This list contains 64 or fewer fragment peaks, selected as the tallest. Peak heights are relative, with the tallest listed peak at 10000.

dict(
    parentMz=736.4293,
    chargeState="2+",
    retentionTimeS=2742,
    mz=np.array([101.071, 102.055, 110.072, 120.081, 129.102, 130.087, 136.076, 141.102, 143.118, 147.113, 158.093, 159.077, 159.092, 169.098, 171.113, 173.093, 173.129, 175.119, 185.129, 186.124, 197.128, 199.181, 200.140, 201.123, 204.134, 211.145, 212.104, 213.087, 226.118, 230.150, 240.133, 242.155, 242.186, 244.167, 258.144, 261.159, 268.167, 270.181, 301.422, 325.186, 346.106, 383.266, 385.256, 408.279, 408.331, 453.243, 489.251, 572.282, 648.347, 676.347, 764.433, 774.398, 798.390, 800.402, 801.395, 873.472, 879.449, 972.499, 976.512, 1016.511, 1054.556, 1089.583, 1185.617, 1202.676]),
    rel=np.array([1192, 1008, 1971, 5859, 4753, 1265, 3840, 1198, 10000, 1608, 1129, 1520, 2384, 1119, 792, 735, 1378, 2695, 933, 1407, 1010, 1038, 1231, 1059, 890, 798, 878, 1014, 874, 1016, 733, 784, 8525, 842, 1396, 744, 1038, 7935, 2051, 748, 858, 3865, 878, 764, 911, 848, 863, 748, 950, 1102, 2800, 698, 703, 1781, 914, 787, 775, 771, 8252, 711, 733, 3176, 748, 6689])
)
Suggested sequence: (+57.02)-IVILPDYLEIAR [moderate, 80%]
Peaks accounted for:
102.055 → imm E
136.076 → imm Y
143.118 → a1
158.093 → y1-NH3
171.113 → b1
175.119 → y1
185.129 → int(IA)
211.145 → int(LP)
213.087 → int(PD)
242.186 → a2
270.181 → b2
383.266 → b3
764.433 → y6
879.449 → y7
976.512 → y8
1089.583 → y9
1202.676 → y10

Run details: organism=Equus caballus. Sample conditions: material: embryo (conceptus). Protease: trypsin. Data were collected with HCD fragmentation on Q Exactive HF.